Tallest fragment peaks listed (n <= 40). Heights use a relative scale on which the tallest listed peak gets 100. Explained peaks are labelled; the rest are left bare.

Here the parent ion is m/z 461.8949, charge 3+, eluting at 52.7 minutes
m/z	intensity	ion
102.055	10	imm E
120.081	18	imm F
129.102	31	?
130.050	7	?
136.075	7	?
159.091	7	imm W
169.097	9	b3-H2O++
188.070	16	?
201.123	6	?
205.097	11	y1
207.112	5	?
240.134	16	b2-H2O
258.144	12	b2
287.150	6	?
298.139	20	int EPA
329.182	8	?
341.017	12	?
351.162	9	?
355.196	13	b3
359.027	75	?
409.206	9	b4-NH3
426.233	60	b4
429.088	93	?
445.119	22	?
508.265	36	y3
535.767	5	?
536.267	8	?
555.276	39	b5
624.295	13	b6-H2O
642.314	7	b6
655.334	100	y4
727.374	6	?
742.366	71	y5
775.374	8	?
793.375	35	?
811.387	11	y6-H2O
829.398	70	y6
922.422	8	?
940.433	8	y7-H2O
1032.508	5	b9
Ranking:
1) KEPAESSFRFW | 0.99
Modifications: none
Error: +0.7 ppm
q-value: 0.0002
From protein: Short transient receptor potential channel 4-associated protein (TRPC4AP, Q8TEL6)
Protein positions: 524-534
Organism: Homo sapiens

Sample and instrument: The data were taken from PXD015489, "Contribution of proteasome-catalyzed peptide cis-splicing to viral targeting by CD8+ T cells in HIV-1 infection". The material is from Homo sapiens. Sample details: strain: C8166; material: T cell line cells; treatment: uninfected; extract: HLA class I-bound peptides (W6/32 immunoprecipitation). The samples were not digested with a protease. Spectra were acquired on Orbitrap Fusion Lumos.